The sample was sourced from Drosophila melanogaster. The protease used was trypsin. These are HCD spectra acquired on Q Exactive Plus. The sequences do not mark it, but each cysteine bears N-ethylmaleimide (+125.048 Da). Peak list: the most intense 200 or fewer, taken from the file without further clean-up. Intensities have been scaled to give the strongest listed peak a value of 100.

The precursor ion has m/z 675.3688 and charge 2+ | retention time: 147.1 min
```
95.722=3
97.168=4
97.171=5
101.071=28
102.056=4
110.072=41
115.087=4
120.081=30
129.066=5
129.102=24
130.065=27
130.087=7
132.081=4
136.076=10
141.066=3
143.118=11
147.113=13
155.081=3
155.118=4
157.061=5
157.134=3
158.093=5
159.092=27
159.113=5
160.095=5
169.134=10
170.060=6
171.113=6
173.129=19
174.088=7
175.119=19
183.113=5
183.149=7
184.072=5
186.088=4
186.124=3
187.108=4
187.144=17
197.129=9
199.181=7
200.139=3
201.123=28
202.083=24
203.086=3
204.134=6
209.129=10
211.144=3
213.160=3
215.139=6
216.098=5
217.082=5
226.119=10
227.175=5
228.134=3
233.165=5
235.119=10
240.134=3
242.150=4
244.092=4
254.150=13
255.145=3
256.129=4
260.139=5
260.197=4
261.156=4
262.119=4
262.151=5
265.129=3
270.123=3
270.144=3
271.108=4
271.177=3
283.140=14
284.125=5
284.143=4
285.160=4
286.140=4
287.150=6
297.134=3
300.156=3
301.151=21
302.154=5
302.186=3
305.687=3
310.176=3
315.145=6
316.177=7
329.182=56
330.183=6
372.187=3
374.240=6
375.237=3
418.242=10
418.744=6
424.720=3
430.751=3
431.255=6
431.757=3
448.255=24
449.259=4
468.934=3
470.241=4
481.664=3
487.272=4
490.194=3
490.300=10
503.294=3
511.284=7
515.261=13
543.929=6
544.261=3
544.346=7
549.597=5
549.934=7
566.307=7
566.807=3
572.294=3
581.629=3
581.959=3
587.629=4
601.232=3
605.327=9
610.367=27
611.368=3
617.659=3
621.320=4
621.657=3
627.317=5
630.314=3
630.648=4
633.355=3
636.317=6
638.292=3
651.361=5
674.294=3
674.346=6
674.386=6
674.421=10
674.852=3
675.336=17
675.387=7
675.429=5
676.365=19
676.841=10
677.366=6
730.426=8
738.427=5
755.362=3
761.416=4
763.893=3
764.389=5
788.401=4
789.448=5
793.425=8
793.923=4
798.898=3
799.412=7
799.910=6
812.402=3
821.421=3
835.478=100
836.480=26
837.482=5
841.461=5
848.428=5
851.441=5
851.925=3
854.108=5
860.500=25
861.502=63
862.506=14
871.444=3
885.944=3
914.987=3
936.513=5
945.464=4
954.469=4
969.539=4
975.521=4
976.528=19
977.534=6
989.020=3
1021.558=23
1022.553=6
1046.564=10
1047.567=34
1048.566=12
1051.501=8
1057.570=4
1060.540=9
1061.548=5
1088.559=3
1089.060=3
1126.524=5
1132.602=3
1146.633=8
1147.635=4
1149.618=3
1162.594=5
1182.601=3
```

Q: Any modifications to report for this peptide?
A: None to report.

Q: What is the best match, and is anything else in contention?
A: SIQWPQPPLAGR
ID confidence: 99%

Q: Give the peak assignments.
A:
- 835.478: y8
- 329.182: b3
- 1047.567: b9
- 201.123: b2
- 101.071: imm. Q
- 159.092: imm. W
- 610.367: y6
- 836.480: y8 13C
- 1021.558: y9
- 173.129: a2
- 175.119: y1
- 515.261: b4
- 1048.566: b9 13C
- 418.242: y8²⁺
- 511.284: y9²⁺
- 418.744: y8²⁺ 13C
- 1022.553: y9 13C
- 330.183: b3 13C
- 158.093: y1-NH3
- 183.113: b2-H2O
- 738.427: y7
- 160.095: imm. W 13C
- 837.482: y8 13C2
- 242.150: internal LAG
- 1149.618: y10
- 611.368: y6 13C
- 305.687: y6²⁺

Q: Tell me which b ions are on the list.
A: b2, b3, b4 and b9.